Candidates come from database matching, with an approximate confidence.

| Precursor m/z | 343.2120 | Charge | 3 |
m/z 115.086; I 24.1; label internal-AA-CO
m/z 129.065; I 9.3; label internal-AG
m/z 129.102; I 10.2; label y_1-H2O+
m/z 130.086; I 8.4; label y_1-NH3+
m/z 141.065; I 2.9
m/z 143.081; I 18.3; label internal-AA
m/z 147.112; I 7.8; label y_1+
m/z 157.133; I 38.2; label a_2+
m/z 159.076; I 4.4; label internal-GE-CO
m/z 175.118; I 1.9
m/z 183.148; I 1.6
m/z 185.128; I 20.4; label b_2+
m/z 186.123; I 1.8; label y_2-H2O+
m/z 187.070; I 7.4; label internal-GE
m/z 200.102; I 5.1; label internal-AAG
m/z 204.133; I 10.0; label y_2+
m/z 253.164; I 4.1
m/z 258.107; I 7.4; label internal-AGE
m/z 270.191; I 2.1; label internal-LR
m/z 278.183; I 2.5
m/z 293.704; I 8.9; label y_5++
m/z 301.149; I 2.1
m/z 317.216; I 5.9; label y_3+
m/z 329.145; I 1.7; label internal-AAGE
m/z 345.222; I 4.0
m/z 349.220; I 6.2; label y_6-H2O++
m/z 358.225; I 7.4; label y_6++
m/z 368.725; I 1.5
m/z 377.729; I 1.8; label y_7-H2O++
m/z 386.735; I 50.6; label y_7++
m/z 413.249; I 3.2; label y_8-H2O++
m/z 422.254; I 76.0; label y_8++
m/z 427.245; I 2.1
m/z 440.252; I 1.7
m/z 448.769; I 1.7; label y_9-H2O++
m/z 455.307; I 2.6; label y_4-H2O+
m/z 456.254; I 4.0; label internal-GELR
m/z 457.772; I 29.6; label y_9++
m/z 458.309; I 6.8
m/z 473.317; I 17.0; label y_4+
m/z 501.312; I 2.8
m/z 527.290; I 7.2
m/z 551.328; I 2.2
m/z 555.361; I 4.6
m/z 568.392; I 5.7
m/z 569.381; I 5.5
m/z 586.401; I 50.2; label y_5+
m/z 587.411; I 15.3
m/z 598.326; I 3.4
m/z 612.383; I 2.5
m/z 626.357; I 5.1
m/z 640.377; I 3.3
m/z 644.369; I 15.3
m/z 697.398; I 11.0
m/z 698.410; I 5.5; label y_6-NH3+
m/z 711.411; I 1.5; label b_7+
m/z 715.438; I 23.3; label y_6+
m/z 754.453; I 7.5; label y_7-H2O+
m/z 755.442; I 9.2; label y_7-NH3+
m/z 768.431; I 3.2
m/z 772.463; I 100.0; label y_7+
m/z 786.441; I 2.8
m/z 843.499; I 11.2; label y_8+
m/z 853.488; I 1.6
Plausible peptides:
- LAAGELRLGK (99%)
PTMs: none
Precursor error: -4.3 ppm
Intensity explained: 83%
Residues the ladder does not order: none

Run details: Sample origin: Homo sapiens. Proteolysis was carried out with trypsin. The experiment used HCD for fragmentation.